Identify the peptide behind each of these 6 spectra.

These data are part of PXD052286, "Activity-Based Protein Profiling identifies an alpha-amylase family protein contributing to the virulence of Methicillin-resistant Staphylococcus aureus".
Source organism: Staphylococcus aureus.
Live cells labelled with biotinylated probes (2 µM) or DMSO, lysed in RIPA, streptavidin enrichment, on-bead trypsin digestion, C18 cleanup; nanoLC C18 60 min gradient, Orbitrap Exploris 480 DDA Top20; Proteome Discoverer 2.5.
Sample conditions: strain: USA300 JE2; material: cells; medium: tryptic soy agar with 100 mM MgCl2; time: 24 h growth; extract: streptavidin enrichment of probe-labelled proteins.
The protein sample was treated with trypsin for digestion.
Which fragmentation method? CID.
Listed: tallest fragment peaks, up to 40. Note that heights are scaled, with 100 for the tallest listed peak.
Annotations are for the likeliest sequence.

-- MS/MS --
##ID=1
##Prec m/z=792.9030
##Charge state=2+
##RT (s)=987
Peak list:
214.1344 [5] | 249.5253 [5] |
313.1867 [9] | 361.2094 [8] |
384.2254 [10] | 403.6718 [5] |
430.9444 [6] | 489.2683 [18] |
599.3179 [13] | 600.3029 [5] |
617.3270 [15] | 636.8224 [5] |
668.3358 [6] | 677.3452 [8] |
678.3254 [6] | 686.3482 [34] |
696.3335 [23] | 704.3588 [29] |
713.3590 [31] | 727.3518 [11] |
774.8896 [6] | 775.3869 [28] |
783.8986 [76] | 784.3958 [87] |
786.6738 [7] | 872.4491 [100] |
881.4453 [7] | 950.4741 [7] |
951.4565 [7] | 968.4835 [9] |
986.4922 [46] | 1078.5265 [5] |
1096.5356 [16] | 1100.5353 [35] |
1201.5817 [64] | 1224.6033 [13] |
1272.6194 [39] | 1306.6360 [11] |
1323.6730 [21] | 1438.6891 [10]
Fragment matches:
y3 +VDK: 361.2094
y4 +Q: 489.2683
y5 +Q: 617.3270
y6 +S: 704.3588
y8 +PA: 872.4491
y9 +N: 986.4922
y10 +N: 1100.5353
y11 +T: 1201.5817
y12 +A: 1272.6194
y13++ +V: 686.3482
b3 +VNV: 313.1867
b4 +A: 384.2254
b6 +TN: 599.3179
b7 +N: 713.3590
b9 +PA: 881.4453
b10 +S: 968.4835
b11 +Q: 1096.5356
b12 +Q: 1224.6033
b13 +V: 1323.6730
b14 +D: 1438.6891
y5-NH3: 600.3029
y13-H2O++: 677.3452
b7-NH3: 696.3335
b10-H2O: 950.4741
b10-NH3: 951.4565
b11-H2O: 1078.5265
b13-NH3: 1306.6360
prec-H2O++: 783.8986
prec-NH3++: 784.3958
Possible identities:
1. VNVATNNPASQQVDK (confidence 0.99)
Modified residues: none | Share of listed intensity explained: 89%

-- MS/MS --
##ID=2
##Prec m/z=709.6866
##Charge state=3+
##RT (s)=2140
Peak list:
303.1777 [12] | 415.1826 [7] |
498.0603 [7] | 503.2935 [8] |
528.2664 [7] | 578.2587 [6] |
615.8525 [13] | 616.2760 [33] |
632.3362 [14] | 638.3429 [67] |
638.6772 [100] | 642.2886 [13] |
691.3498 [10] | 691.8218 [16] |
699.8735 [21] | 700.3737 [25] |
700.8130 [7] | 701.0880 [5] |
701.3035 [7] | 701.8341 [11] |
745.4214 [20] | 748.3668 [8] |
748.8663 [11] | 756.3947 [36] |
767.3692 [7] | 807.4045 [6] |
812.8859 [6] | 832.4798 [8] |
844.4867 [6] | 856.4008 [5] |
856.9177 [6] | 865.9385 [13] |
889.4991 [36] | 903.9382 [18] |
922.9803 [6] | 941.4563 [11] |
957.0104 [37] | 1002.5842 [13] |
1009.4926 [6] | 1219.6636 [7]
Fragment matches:
y3 +GAR: 303.1777
y5 +SL: 503.2935
y6 +E: 632.3362
y7 +I: 745.4214
y8 +V: 844.4867
y15++: 756.3947
b5: 616.2760
y18-H2O++: 941.4563
Possible identities:
1. VQC[+57.0215]EVPQENAGAVIESLGAR (confidence 0.90)
Modified residues: carbamidomethylation on C3 | Share of listed intensity explained: 21%

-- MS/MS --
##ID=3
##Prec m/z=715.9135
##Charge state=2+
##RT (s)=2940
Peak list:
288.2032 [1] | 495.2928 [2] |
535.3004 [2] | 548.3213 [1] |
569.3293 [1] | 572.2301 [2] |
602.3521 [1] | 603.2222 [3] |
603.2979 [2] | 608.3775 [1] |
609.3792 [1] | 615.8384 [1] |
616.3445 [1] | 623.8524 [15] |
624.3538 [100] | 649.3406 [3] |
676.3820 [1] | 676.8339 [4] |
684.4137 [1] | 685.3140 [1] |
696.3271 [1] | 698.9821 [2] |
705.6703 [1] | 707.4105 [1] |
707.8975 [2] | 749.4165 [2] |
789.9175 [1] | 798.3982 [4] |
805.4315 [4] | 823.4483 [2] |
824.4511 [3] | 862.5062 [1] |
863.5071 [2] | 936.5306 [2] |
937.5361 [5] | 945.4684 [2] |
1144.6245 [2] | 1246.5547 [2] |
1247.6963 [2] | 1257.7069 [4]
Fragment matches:
y2 +LR: 288.2032
y4 +M[+15.9949]L: 548.3213
y5 +Q: 676.3820
y6 +F: 823.4483
y7 +L: 936.5306
y10++ +PNV: 623.8524
b5: 495.2928
b6 +L: 608.3775
Possible identities:
1. AIPNVLFQM[+15.9949]LLR (confidence 0.90)
Modified residues: oxidation on M9 | Share of listed intensity explained: 13% | Protein match: Pyruvate carboxylase (pycA, A0A0H3JRU9) | Protein's organism: Staphylococcus aureus

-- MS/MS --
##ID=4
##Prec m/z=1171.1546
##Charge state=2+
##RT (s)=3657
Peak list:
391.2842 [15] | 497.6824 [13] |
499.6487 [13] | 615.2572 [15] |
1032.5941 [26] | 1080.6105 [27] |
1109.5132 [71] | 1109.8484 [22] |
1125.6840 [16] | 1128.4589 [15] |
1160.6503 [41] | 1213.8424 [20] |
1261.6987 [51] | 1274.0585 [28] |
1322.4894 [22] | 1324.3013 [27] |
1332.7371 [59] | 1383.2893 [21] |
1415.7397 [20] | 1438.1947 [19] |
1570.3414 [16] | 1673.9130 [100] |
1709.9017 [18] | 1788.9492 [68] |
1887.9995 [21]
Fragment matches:
y10: 1032.5941
y12 +GA: 1160.6503
y13 +T: 1261.6987
y14 +A: 1332.7371
y17 +PML: 1673.9130
y18 +D: 1788.9492
y19 +V: 1887.9995
b10: 1080.6105
b17: 1709.9017
Possible identities:
1. QIIVVDPMLATGASAIEAITSLK (confidence 0.90)
Modified residues: none | Share of listed intensity explained: 54% | Protein match: Uracil phosphoribosyltransferase (upp, P67395) | Protein's organism: Staphylococcus aureus

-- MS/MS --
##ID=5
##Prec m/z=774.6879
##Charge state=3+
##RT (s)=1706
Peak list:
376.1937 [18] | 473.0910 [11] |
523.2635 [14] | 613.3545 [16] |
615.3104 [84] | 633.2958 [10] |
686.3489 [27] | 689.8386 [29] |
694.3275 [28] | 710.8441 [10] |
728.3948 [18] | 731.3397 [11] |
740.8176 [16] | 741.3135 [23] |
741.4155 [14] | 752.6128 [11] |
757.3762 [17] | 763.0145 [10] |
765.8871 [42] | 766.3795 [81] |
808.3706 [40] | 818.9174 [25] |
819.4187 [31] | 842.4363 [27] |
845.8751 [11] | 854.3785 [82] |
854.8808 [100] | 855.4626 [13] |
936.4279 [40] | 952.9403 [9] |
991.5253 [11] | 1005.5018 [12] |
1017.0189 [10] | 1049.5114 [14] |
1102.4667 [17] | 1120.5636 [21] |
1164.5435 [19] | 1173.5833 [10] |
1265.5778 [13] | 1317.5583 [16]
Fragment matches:
y6: 615.3104
y7 +L: 728.3948
y8 +N: 842.4363
y9 +Y: 1005.5018
y17++: 952.9403
b11: 1102.4667
b13 +SQ: 1317.5583
Possible identities:
1. TGTGTYGAETYSQYNLPDNAAK (confidence 0.90)
Modified residues: none | Share of listed intensity explained: 18%

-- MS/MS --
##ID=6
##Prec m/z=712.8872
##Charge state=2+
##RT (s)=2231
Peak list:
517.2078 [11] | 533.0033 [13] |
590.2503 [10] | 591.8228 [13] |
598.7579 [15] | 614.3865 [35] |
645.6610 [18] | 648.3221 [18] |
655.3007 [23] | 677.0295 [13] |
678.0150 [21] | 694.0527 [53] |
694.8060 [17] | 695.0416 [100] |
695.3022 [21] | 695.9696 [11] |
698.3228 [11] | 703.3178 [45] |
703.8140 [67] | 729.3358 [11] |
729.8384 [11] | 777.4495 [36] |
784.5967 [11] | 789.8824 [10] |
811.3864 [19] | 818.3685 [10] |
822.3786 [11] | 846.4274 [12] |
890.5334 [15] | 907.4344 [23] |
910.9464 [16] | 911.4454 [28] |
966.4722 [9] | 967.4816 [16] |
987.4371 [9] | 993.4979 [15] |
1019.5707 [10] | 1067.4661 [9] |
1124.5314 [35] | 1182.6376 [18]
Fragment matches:
y6: 614.3865
y7 +Y: 777.4495
y8 +L: 890.5334
y9 +E: 1019.5707
y10 +Y: 1182.6376
y10++: 591.8228
b5: 648.3221
b6 +Y: 811.3864
Possible identities:
1. LEYELYPSVIAK (confidence 0.90)
Modified residues: none | Share of listed intensity explained: 19% | Protein match: Phosphoribosylglycinamide formyltransferase (purN, P65897) | Protein's organism: Staphylococcus aureus